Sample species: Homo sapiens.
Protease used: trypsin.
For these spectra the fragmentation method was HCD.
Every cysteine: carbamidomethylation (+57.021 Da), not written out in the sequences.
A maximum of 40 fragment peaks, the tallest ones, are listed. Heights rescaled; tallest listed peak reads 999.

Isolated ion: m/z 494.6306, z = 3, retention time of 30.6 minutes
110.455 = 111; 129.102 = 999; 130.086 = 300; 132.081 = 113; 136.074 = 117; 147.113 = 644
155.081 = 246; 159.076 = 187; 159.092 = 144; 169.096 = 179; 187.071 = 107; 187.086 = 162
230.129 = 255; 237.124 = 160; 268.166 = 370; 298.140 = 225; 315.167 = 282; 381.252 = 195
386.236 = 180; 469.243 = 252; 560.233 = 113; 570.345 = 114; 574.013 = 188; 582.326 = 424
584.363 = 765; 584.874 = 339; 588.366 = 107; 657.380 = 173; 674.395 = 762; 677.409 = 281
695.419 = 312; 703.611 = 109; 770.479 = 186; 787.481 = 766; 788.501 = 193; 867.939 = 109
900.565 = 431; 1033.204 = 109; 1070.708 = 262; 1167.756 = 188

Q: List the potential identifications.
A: KGEPGLLISRVNAK
Confidence: firm, 99%

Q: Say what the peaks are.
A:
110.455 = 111 n/a; 129.102 = 999 y1-H2O; 130.086 = 300 y1-NH3; 132.081 = 113 n/a; 136.074 = 117 n/a; 147.113 = 644 y1
155.081 = 246 int. PG; 159.076 = 187 int. GE-CO; 159.092 = 144 n/a; 169.096 = 179 b2-NH3; 187.071 = 107 int. GE; 187.086 = 162 n/a
230.129 = 255 n/a; 237.124 = 160 n/a; 268.166 = 370 int. PGL; 298.140 = 225 b3-NH3; 315.167 = 282 b3; 381.252 = 195 int. PGLL
386.236 = 180 n/a; 469.243 = 252 b5; 560.233 = 113 n/a; 570.345 = 114 y5-NH3; 574.013 = 188 n/a; 582.326 = 424 b6
584.363 = 765 y11++; 584.874 = 339 n/a; 588.366 = 107 n/a; 657.380 = 173 y6-NH3; 674.395 = 762 y6; 677.409 = 281 y13++
695.419 = 312 b7; 703.611 = 109 n/a; 770.479 = 186 n/a; 787.481 = 766 y7; 788.501 = 193 n/a; 867.939 = 109 n/a
900.565 = 431 y8; 1033.204 = 109 n/a; 1070.708 = 262 n/a; 1167.756 = 188 n/a

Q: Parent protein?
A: Long-chain fatty acid transport protein 6 (SLC27A6, Q9Y2P4), residues 418 to 431.

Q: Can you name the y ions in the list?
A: y1, y6, y7, y8, y11 and y13.

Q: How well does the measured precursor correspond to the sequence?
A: Theory gives m/z 494.6315; the error is then -1.7 ppm.

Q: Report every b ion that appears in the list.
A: b3, b5, b6 and b7.